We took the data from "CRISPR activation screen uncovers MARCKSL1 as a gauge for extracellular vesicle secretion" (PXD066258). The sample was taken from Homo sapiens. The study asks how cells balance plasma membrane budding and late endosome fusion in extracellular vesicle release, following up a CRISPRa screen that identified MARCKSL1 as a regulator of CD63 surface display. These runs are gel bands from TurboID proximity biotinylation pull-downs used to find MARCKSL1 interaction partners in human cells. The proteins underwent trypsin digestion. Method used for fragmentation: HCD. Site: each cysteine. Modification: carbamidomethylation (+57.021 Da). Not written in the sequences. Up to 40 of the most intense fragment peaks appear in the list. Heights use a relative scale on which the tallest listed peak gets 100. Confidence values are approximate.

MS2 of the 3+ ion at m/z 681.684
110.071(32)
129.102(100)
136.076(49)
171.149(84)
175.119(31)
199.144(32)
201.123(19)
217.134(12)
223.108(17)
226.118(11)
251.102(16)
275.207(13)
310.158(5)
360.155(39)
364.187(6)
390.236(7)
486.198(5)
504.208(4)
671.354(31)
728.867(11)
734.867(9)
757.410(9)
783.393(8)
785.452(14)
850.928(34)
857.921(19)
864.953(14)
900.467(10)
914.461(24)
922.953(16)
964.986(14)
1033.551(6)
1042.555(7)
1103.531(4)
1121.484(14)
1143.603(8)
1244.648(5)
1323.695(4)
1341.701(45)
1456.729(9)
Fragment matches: [(275.21, "y2+ +KK"), (390.24, "y3+ +D"), (785.45, "y7+"), (1042.56, "y9+ +EQ"), (1143.60, "y10+ +T"), (1244.65, "y11+ +T"), (1341.70, "y12+ +P"), (671.35, "y12++"), (1456.73, "y13+ +D"), (728.87, "y13++"), (850.93, "y15++ +PF"), (922.95, "y17++ +GS"), (199.14, "b2+ +VV"), (129.10, "y1-H2O+"), (1323.70, "y12-H2O+"), (171.15, "a2+"), (226.12, "int(PQ)"), (360.16, "int(PFD)")]
Interpretation: VVGSPFDPTTEQGPQIDKK - very strong
Mods: none; Elemental formula: C90H143N23O31; Calculated mass: 2042.0320 Da; Explained intensity: 59%; Source protein: Retinal dehydrogenase 2 (ALDH1A2, O94788); Position in protein: 348-366; Order not shown by the fragments: G3-S4, P5-F6, E11-Q12, G13-I16